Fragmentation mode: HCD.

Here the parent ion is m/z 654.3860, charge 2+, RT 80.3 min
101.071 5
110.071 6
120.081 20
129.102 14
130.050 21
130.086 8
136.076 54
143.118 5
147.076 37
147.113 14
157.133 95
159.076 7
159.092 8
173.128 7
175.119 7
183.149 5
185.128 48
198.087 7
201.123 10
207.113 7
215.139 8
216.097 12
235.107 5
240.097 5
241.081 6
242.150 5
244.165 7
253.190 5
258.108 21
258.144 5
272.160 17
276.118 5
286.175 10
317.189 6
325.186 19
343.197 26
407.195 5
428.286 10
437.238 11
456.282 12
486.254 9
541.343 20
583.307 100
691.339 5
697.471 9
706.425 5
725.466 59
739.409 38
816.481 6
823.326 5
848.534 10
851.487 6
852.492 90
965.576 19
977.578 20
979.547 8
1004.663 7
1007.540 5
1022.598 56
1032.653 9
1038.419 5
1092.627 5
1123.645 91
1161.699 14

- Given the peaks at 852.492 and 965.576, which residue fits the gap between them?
  They sit 113.084 apart, and that matches leucine or isoleucine (L/I) (residue mass 113.084).

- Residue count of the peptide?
  A total of 12 residues.

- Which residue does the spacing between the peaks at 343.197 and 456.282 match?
  With a residue mass of 113.084, leucine or isoleucine (L/I) matches the gap of 113.085.

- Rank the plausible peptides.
  AITGILRPPLEQ (99%)

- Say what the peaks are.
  {"101.071": "immonium Q", "130.050": "y1-NH3", "147.076": "y1", "157.133": "a2", "159.076": "internal TG", "185.128": "b2", "215.139": "internal IT", "258.108": "y2-H2O", "272.160": "internal ITG", "276.118": "y2", "286.175": "b3", "325.186": "b4-H2O", "343.197": "b4", "428.286": "a5", "437.238": "internal PPLE", "456.282": "b5", "486.254": "y4", "583.307": "y5", "697.471": "a7", "725.466": "b7", "739.409": "y6", "852.492": "y7", "965.576": "y8", "1004.663": "a10", "1022.598": "y9", "1032.653": "b10", "1123.645": "y10", "1161.699": "b11"}

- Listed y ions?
  y1, y2, y4, y5, y6, y7, y8, y9 and y10.

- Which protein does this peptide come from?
  Periplakin (PPL, O60437), residues 524 to 535.